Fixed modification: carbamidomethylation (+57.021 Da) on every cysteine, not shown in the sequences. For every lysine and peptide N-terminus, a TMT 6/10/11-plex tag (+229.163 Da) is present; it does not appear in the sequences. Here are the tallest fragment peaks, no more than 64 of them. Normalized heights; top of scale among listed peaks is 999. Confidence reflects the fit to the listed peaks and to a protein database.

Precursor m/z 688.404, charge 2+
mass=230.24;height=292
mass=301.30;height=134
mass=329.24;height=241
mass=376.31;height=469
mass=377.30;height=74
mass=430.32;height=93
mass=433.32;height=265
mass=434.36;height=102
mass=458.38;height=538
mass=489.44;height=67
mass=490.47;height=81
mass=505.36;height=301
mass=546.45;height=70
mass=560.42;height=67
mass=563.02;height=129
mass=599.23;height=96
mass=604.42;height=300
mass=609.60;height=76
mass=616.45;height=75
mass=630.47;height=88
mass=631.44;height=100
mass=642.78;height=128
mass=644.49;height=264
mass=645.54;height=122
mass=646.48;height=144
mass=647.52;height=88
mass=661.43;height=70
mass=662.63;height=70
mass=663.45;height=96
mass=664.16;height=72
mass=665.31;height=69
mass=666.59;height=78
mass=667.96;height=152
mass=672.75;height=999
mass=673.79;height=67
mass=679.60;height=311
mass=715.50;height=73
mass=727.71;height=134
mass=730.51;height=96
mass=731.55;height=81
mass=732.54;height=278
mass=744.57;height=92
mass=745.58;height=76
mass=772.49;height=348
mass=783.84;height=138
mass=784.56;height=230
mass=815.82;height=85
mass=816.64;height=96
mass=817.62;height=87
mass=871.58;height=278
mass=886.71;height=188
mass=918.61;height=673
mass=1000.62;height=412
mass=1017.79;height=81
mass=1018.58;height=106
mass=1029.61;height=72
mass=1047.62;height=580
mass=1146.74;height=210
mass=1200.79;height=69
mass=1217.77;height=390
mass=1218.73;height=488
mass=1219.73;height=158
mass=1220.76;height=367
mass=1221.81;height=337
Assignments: 301.30 a1 | 329.24 b1 | 376.31 y1 | 377.30 y1 isotope | 430.32 a2 | 458.38 b2 | 505.36 y2 | 604.42 y3 | 616.45 a3 | 644.49 b3 | 645.54 b3 isotope | 679.60 p-H2O^2+ | 715.50 y4-NH3 | 732.54 y4 | 772.49 b4 | 871.58 b5 | 918.61 y5 | 1000.62 b6 | 1029.61 y6-H2O | 1047.62 y6
Rank 1: VEWQVEK (confidence 0.99)
Modifications: only the fixed ones
Monoisotopic mass: 1374.7913 Da
Share of listed intensity explained: 45%
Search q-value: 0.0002
Protein's organism: Homo sapiens

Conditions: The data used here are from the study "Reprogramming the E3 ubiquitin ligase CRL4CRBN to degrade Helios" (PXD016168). Sample from Homo sapiens. The sample: run type: fraction series; strain: Jurkat; material: cells; health: T-cell acute lymphoblastic leukemia cell line; time: 4 hours; tmt channels: vehicle (DMSO) x3, ALV1 1 µM, ALV2 1 µM; fraction: 20. Peptides were produced with trypsin as the protease. Instrument = Orbitrap Fusion Lumos; fragmentation = CID. Expect fragment mass errors of up to 0.5 m/z.